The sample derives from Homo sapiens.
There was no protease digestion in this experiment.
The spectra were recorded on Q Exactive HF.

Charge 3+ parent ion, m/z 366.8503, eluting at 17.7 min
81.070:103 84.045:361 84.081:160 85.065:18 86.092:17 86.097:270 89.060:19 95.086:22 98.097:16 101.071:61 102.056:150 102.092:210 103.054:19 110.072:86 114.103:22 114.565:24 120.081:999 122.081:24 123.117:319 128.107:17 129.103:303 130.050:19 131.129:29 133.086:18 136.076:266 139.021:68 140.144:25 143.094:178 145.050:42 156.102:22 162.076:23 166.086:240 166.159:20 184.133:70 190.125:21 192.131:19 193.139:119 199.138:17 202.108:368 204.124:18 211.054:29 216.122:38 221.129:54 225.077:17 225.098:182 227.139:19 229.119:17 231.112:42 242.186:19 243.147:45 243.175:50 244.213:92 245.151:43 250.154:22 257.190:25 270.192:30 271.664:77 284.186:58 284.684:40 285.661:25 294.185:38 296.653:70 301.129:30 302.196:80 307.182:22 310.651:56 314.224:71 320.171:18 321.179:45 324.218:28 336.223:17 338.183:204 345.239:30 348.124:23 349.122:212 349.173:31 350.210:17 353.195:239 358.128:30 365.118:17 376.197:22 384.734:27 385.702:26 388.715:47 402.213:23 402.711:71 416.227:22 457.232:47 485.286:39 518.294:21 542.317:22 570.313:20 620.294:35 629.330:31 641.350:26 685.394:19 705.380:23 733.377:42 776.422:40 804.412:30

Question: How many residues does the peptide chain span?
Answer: Peptide length = 8 residues.

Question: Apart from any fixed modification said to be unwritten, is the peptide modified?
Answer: The answer is no.

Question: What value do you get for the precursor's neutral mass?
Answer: The expression (m/z − 1.00728) × 3 evaluates to 1097.529 Da.

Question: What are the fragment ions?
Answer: 120.081 = immonium F, 84.045 = immonium E-H2O, 86.097 = immonium L/I, 136.076 = immonium Y, 166.086 = y1, 102.056 = immonium E, 110.072 = immonium H, 402.711 = b6^2, 310.651 = b4^2, 457.232 = b3, 733.377 = b5, 776.422 = a6, 620.294 = b4, 301.129 = b2, 804.412 = b6, 705.380 = a5, 570.313 = internal HRYL, 229.119 = b3^2

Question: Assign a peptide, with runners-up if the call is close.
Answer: YHRYLAEF
Reliability: highly likely

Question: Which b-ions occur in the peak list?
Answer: b2, b3, b4, b5 and b6.

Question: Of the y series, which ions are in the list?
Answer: y1.

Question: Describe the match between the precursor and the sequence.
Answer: Referenced to the computed m/z of 366.8504, the error is -0.3 ppm.